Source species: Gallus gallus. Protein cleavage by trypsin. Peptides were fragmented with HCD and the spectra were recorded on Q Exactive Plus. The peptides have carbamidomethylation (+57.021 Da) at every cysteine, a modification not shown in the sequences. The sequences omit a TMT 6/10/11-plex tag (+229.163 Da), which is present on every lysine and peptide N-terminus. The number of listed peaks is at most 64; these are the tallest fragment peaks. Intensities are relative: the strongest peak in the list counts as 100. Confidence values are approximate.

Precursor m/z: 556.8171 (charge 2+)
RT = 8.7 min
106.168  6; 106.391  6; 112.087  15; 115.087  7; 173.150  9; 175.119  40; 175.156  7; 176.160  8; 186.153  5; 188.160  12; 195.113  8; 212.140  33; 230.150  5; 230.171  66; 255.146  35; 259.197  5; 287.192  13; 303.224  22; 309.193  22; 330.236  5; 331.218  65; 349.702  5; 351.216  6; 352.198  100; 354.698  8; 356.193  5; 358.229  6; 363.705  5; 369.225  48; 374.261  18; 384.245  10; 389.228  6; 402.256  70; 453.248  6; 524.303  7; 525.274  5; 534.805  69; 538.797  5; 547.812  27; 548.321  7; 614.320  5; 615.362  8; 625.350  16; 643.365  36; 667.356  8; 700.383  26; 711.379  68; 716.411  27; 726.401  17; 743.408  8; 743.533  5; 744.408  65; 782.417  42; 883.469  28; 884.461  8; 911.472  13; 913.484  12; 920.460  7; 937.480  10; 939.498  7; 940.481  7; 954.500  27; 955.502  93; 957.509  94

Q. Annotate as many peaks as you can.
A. y1 (175.12), y3 (369.23), y6 (614.32), y7 (711.38), y7++ (356.19), y8 (782.42), b1 (331.22), b2 (402.26), b5 (643.37), b6 (744.41), y2-NH3 (255.15), y3-H2O (351.22), y3-NH3 (352.20), y4-NH3 (453.25), b2-H2O (384.25), b5-H2O (625.35), b6-H2O (726.40), a1 (303.22), a2 (374.26), a6 (716.41), precursor-H2O++ (547.81), int. PP (195.11), immonium R-NH3 (112.09), intact tag (230.17)

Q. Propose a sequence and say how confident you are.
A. TAPGSTPPR
Assignment confidence: near certain, 99%

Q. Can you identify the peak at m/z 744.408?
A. m/z 744.408 corresponds to b6, i.e. the first 6 residues (TAPGST), charge 1+.